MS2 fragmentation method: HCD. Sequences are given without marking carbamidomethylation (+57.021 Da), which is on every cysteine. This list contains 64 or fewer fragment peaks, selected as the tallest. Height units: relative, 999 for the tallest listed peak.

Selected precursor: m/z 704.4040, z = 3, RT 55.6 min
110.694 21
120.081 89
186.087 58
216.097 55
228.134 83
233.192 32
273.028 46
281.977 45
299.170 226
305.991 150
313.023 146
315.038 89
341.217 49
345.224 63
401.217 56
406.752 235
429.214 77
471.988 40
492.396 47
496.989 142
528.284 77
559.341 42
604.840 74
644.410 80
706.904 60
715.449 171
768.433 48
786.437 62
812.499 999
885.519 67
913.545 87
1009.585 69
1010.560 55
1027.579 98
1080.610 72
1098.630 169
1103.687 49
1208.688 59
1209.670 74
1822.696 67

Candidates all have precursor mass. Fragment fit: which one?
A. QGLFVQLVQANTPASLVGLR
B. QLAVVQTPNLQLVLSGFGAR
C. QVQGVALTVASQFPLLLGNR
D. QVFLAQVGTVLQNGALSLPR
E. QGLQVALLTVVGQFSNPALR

A. A count of matched b and y ions gives 12 for A, 0 for B, 1 for C, 2 for D and 2 for E.

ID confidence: 99%
Matched peaks:
120.08	immonium F
186.09	b2
216.10	internal NT
228.13	internal VQ
299.17	b3
341.22	internal VQL
345.22	y3
406.75	y8 2+
429.21	b4-NH3
528.28	b5-NH3
604.84	y12-H2O 2+
644.41	y6
715.45	y7
768.43	b7-H2O
786.44	b7
812.50	y8
885.52	b8
913.55	y9
1009.59	y10-H2O
1010.56	y10-NH3
1027.58	y10
1080.61	y11-H2O
1098.63	y11
1208.69	y12-H2O
1209.67	y12-NH3